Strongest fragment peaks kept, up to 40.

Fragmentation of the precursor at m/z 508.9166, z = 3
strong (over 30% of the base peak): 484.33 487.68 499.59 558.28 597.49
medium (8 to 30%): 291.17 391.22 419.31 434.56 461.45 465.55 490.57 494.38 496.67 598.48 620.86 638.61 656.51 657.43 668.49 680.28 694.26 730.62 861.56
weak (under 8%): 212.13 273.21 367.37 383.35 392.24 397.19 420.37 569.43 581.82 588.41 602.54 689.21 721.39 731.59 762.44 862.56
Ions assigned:
m/z 212.13: y(2) +GK(+8.01)
m/z 569.43: y(5) +DIE
m/z 668.49: y(6) +V
m/z 484.33: y(8)(2+) +YK(+8.01)
m/z 620.86: y(11)(2+) +GTD
m/z 694.26: y(12)(2+) +M(+15.99)
m/z 558.28: b(5)
m/z 721.39: b(6) +Y
m/z 657.43: b(11)(2+)
Proposed sequence: HM(+15.99)GTDYK(+8.01)VDIEGK(+8.01) (very strong, 99%)
Modifications: oxidation on M2, a heavy SILAC label on K7 and a heavy SILAC label on K13
Formula: C52[13C]12H101N13[15N]4O23S
Monoisotopic mass: 1523.7261 Da
Mass error: +1.2 ppm
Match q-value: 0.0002
From protein: Chaperone protein DnaK (dnaK, A6QHC3)

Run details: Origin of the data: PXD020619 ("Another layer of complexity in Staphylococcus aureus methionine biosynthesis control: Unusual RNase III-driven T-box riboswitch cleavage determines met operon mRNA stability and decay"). The specimen is from Staphylococcus aureus subsp. aureus str. Newman. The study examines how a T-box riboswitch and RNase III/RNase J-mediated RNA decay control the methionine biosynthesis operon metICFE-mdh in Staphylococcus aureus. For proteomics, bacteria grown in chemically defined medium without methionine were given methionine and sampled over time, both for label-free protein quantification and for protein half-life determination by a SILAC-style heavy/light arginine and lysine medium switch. Sample conditions: strain: Newman; material: cells; medium: chemically defined medium without methionine; treatment: methionine addition after methionine deprivation; dose: 10 mM methionine. Protein digestion was performed with trypsin. Low-resolution MS/MS; allow 0.5 m/z on fragment masses.